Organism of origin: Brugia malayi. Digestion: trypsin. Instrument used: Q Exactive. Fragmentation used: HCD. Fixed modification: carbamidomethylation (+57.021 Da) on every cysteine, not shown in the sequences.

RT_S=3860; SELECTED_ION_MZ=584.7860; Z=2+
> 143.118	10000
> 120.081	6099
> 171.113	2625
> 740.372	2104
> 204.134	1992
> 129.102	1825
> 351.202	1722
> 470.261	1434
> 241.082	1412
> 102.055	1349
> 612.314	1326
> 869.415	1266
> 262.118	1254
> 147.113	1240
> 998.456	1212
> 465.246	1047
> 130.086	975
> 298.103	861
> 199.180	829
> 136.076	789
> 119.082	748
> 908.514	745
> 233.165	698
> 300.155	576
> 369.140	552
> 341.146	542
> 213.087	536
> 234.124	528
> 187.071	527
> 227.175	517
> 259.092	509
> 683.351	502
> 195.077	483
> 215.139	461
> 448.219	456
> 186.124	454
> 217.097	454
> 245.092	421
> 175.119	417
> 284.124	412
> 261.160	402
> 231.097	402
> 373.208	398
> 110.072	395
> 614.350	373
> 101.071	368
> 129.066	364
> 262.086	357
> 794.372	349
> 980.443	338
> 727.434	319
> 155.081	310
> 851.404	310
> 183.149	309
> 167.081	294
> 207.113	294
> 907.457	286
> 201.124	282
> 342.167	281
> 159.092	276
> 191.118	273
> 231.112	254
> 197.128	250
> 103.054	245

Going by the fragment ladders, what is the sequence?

Precursor neutral mass is 1167.557 Da (m/z 584.7860, charge state 2+).

y ladder as read from the C-terminus, with water plus a proton (19.018) as the base:
y1 147.113: +128.095 = K
y2 204.134: +57.021 = G
y3 351.202: +147.068 = F
y4 465.246: +114.044 = N
y5 612.314: +147.068 = F
y6 683.351: +71.037 = A
y7 740.372: +57.021 = G
y8 869.415: +129.043 = E
y9 998.456: +129.041 = E
Subtract the last y ion from the whole peptide (MH+): 170.11 = a gap, perhaps A + V, or G + L/I

b ladder (N-terminus first), start = proton (1.007):
b2 171.113: +170.106 = a gap, perhaps A + V, or G + L/I
b3 300.155: +129.042 = E

Reading, N- to C-terminus: [170.106 Da]EEGAFNFGK (unresolved stretches are given as masses).

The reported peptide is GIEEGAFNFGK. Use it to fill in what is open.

170.106 = GI (calculated 170.106)
Peptide mass: 1167.556 Da (calculated).

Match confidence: firm
Peak assignments: a2 at 143.118, imm(F) at 120.081, b2 at 171.113, y7 at 740.372, y2 at 204.134, y1-H2O at 129.102, y3 at 351.202, internal EE-H2O at 241.082, imm(E) at 102.055, y5 at 612.314, y8 at 869.415, internal FN at 262.118, y1 at 147.113, y9 at 998.456, y4 at 465.246, y1-NH3 at 130.086, b3 at 300.155, internal FN-CO at 234.124, internal EG at 187.071, internal EE at 259.092, y6 at 683.351, y4-NH3 at 448.219, y2-H2O at 186.124, internal EE-CO at 231.097, internal GA-CO at 101.071, internal GA at 129.066, y9-H2O at 980.443, y8-H2O at 851.404